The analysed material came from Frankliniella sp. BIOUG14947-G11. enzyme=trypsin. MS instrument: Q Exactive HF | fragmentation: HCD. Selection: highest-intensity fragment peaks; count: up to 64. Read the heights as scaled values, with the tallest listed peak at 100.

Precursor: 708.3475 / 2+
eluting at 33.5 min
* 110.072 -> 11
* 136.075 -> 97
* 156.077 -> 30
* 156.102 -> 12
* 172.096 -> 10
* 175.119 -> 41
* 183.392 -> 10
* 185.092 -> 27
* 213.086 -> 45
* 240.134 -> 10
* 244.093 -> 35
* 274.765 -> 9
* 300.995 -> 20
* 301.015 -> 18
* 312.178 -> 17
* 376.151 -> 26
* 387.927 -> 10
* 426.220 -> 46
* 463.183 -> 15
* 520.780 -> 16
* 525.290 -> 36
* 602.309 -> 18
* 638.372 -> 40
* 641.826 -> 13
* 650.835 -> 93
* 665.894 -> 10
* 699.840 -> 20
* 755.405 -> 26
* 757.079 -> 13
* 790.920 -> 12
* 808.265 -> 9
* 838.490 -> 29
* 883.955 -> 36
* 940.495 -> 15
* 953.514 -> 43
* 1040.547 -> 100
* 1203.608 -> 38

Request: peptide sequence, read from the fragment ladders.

Since the precursor at m/z 708.3475 has charge 2+, its neutral mass is 1414.680 Da.

The y series is read from the C-terminus and starts from water plus a proton (19.018):
y1 175.119: +156.101 = R
y2 312.178: +137.059 = H
y3 426.220: +114.042 = N
y4 525.290: +99.070 = V
y5 638.372: +113.082 = L/I
y? 838.490: +200.118 = perhaps L/I + S, or T + V (order unknown)
y? 953.514: +115.024 = D
y? 1040.547: +87.033 = S
y? 1203.608: +163.061 = Y
From the final y ion to the full peptide (MH+): 212.08 = perhaps D + P (order unknown)

Starting from a proton (1.007), the b series reads from the N-terminus:
b2 213.086: +212.079 = perhaps D + P (order unknown)
b3 376.151: +163.065 = Y
b4 463.183: +87.032 = S

Combined: (212.079 Da)YSD(200.118 Da)LVNHR. These steps give only the mass of each gap. L stands for leucine or isoleucine, which have the same mass.

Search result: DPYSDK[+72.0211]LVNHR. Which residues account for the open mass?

The gap of 212.079 is DP, calculated 212.080.
The gap of 200.118 is K[+72.0211], calculated 200.116.
The peptide's calculated mass is 1414.684 Da.

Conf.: 0.90
Fragment ions: Imm-H = 110.072, Imm-Y = 136.075, y1 = 175.119, a2 = 185.092, b2 = 213.086, y2 = 312.178, b3 = 376.151, y3 = 426.220, b4 = 463.183, y8++ = 520.780, y4 = 525.290, y9++ = 602.309, y5 = 638.372, y10-H2O++ = 641.826, y10++ = 650.835, precursor-NH3++ = 699.840, y6 = 838.490, y7 = 953.514, y8 = 1040.547, y9 = 1203.608